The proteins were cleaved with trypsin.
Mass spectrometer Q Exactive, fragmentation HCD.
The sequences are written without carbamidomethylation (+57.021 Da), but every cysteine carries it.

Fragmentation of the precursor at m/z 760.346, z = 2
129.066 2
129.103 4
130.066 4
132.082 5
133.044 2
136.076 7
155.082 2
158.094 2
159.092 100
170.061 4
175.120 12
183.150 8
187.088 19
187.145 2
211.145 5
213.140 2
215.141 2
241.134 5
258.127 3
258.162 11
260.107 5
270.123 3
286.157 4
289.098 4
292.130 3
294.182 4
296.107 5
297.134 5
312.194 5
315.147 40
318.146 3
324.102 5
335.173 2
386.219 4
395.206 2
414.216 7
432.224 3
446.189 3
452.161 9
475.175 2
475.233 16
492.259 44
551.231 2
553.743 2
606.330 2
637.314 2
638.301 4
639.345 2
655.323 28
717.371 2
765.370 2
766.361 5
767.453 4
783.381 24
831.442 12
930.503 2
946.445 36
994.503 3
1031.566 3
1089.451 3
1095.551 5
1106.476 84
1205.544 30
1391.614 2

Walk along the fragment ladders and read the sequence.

The neutral mass is 1518.677 Da for the 2+ precursor at m/z 760.346.

y ladder from the C-terminus, baseline water + proton = 19.018:
y1 175.120: +156.102 = R
y3 395.206: +220.086 = possibly G + Y
y4 492.259: +97.053 = P
y5 655.323: +163.064 = Y
y6 783.381: +128.058 = Q
y7 946.445: +163.064 = Y
y8 1106.476: +160.031 = C(+57.02)
y9 1205.544: +99.068 = V
Spacing between the final y ion and MH+: 314.14 = possibly Q + W

b series, N-terminal end first, starting from the mass of a proton (1.007):
b(n) 129.066: +128.059 = possibly Q, or A + G
b(n) 315.147: +186.081 = W
b(n) 414.216: +99.069 = V

From these steps alone: [gap 128.059]WVCYQYP[gap 220.086]R.

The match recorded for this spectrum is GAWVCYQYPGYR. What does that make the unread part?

GA accounts for the 128.059 gap (calc. 128.059).
GY accounts for the 220.086 gap (calc. 220.085).
Peptide mass: 1518.671 Da (calculated).

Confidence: firm
Assigned peaks: 159.092 (imm. W), 1106.476 (y8), 492.259 (y4), 315.147 (b3), 946.445 (y7), 1205.544 (y9), 655.323 (y5), 783.381 (y6), 475.233 (y4-NH3), 175.120 (y1), 258.162 (internal-WV-CO), 452.161 (internal-CYQ), 136.076 (imm. Y), 414.216 (b4), 297.134 (b3-H2O), 766.361 (y6-NH3), 296.107 (internal-CY-CO), 260.107 (internal-VC), 324.102 (internal-CY), 386.219 (a4), 286.157 (internal-WV), 638.301 (y5-NH3), 446.189 (internal-WVC), 258.127 (internal-AW), 292.130 (internal-YQ), 318.146 (internal-YPG), 1089.451 (y8-NH3), 395.206 (y3), 133.044 (imm. C(cam)), 155.082 (internal-PG), 158.094 (y1-NH3), 553.743 (y8++), 129.066 (b2), 551.231 (internal-VCYQ)